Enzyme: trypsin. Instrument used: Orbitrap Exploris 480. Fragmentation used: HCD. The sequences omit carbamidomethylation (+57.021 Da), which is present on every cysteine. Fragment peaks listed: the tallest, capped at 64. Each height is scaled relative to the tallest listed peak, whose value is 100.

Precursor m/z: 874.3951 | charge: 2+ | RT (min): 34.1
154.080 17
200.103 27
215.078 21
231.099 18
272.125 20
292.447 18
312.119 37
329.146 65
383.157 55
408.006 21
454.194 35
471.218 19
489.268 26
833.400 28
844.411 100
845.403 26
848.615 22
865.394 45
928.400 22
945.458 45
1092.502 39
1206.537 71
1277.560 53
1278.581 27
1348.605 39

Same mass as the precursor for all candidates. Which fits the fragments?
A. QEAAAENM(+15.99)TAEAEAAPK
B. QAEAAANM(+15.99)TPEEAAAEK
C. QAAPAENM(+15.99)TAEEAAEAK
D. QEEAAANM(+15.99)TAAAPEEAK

QAEAAANM(+15.99)TPEEAAAEK (B). Matched fragment ions of the b and y series: 4 for A, 10 for B, 2 for C and 0 for D.

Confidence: high
Peaks accounted for: 200.10 -> b2, 272.13 -> internal-AEA, 312.12 -> b3-NH3, 329.15 -> b3, 383.16 -> b4-NH3, 454.19 -> b5-NH3, 471.22 -> b5, 489.27 -> y5, 844.41 -> y8, 865.39 -> precursor-H2O^2+, 945.46 -> y9, 1092.50 -> y10, 1206.54 -> y11, 1277.56 -> y12, 1348.61 -> y13